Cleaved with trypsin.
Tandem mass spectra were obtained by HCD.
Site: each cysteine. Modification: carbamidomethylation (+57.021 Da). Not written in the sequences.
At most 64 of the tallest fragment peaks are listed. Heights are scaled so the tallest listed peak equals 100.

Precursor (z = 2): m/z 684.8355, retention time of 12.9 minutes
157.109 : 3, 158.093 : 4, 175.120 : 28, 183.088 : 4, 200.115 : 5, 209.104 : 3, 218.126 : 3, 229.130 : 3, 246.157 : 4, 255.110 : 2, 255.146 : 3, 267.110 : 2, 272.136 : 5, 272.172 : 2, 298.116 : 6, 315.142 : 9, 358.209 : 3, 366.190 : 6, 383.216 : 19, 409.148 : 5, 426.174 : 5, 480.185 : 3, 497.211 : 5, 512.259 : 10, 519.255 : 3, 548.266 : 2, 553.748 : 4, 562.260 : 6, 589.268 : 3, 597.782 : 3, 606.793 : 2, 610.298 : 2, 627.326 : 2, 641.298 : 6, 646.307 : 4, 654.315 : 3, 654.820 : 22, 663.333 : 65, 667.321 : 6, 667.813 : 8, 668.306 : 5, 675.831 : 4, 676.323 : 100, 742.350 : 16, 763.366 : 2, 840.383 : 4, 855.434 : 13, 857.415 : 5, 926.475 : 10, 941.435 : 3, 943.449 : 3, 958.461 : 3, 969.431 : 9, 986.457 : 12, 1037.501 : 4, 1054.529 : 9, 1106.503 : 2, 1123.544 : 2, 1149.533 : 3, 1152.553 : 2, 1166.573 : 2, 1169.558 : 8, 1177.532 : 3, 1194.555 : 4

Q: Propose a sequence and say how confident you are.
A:
* [+43.0058]-RDQALTEEHAR	99%

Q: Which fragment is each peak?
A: [(175.12, "y1+"), (246.16, "y2+"), (383.22, "y3+"), (512.26, "y4+"), (641.30, "y5+"), (742.35, "y6+"), (855.43, "y7+"), (926.48, "y8+"), (1054.53, "y9+"), (1169.56, "y10+"), (200.12, "b1+"), (315.14, "b2+"), (627.33, "b5+"), (857.42, "b7+"), (986.46, "b8+"), (562.26, "b9++"), (1194.56, "b10+"), (597.78, "b10++"), (157.11, "y1-H2O+"), (158.09, "y1-NH3+"), (229.13, "y2-NH3+"), (366.19, "y3-NH3+"), (1037.50, "y9-NH3+"), (519.26, "y9-NH3++"), (298.12, "b2-NH3+"), (426.17, "b3-NH3+"), (497.21, "b4-NH3+"), (610.30, "b5-NH3+"), (840.38, "b7-NH3+"), (969.43, "b8-NH3+"), (553.75, "b9-NH3++"), (1177.53, "b10-NH3+"), (589.27, "b10-NH3++"), (958.46, "a8+"), (675.83, "prec-H2O++"), (676.32, "prec-NH3++"), (209.10, "int. HA"), (267.11, "int. EH")]

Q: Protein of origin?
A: Alpha-actinin-1 (ACTN1, P12814), residues 614 to 624.

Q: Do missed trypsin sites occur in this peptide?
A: Missed cleavage count: 1; located after R1.

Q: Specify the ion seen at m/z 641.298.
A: For m/z 641.298, the assignment is y5+: the last 5 residues (EEHAR), charge 1+.